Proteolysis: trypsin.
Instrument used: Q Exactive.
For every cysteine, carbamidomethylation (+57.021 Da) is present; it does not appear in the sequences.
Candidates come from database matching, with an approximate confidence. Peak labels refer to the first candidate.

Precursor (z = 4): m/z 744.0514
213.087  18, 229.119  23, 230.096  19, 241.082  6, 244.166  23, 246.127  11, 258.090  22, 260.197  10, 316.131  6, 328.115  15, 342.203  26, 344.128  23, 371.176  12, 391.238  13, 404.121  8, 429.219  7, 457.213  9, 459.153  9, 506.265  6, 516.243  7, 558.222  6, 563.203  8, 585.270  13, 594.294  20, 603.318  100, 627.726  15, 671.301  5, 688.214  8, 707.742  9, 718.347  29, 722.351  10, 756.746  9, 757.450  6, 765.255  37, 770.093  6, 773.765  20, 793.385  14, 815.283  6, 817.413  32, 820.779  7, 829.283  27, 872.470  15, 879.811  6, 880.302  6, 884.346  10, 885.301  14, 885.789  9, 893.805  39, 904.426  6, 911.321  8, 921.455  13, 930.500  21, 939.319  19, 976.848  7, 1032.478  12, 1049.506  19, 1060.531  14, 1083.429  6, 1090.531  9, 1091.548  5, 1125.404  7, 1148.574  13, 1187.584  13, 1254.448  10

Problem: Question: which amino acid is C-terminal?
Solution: K, lysine.

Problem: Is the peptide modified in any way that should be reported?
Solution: Modifications to report: none.

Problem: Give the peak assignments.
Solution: {"y2 +IK": 260.197, "y3 +M": 391.238, "y4 +D": 506.265, "y5 +P": 603.318, "y6 +D": 718.347, "y7 +V": 817.413, "y8 +L": 930.500, "y9 +C": 1090.531, "y10 +P": 1187.584, "y10++": 594.294, "b5": 688.214, "b8 +GGH": 939.319, "b9 +W": 1125.404, "b9++": 563.203, "b10 +E": 1254.448, "b10++": 627.726, "b11++ +C": 707.742, "b12++ +D": 765.255, "b13++ +Q": 829.283, "b14++ +E": 893.805, "b14-NH3++": 885.301, "a8": 911.321, "internal DP": 213.087, "internal PC-CO": 230.096, "internal PC": 258.090, "internal WE": 316.131, "internal DPD": 328.115, "internal PDM": 344.128, "internal PCL": 371.176, "internal CDQ": 404.121, "internal PDMI": 457.213, "internal DPDM": 459.153, "internal PCLVD": 585.270}

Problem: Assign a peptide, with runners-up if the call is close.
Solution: CTCHEGGHWECDQEPCLVDPDMIK
Assignment confidence: confident

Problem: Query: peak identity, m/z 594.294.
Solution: It is y10++ at m/z 594.294: the last 10 residues (PCLVDPDMIK), charge 2+.

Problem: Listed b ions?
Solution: b5, b8, b9, b10, b11, b12, b13 and b14.

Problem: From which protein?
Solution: Tubulointerstitial nephritis antigen-like (Tinagl1, Q99JR5), residues 124 to 147.

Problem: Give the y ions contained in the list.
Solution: y2, y3, y4, y5, y6, y7, y8, y9 and y10.